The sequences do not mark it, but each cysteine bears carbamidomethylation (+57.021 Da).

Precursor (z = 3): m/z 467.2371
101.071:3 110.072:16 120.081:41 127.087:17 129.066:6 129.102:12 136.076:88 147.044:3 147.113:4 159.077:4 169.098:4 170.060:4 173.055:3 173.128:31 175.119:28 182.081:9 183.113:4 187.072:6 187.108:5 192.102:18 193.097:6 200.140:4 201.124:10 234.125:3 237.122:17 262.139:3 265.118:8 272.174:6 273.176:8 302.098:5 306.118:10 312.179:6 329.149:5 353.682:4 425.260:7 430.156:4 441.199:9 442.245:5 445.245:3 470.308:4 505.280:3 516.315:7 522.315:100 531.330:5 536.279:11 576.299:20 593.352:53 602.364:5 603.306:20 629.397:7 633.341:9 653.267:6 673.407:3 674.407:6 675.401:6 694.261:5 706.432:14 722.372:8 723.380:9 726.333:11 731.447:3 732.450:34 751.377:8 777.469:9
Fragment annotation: 175.119 = y1 +R; 312.179 = y2 +H; 425.260 = y3 +L; 522.315 = y4 +P; 593.352 = y5 +A; 706.432 = y6 +L; 777.469 = y7 +A; 265.118 = b2 +YT; 694.261 = b7; 505.280 = y4-NH3; 237.122 = a2; 101.071 = int. GA-CO; 129.066 = int. GA; 159.077 = int. TG; 169.098 = int. AP; 187.072 = int. AD; 302.098 = int. ADD; 110.072 = imm H; 136.076 = imm Y
Leading candidate: YTGADDALAPLHR
Certainty: near certain
Modifications: none
Precursor mass error: +0.2 ppm
Intensity explained: 48%
Backbone bonds with an ion: 8 of 12
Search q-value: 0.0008
Measured neutral mass: 1398.689 Da
Residues whose order the peaks leave open: Y1-T2, G3-D6

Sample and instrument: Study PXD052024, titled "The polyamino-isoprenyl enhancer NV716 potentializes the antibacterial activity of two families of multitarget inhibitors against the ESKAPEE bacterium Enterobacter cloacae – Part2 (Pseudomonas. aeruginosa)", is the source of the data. The sample was prepared from Pseudomonas aeruginosa BWHPSA046. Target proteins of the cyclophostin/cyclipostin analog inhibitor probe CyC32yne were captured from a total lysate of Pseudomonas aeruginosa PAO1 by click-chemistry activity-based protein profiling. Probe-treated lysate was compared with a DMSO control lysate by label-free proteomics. Sample details: strain: PAO1; material: total cell lysate; extract: streptavidin enrichment of desthiobiotin-clicked proteins. Proteolysis was carried out with trypsin. MS instrument: Q Exactive Plus. Peaks come from MaxQuant's processed lists, in which most multiply charged fragments are given as 1+.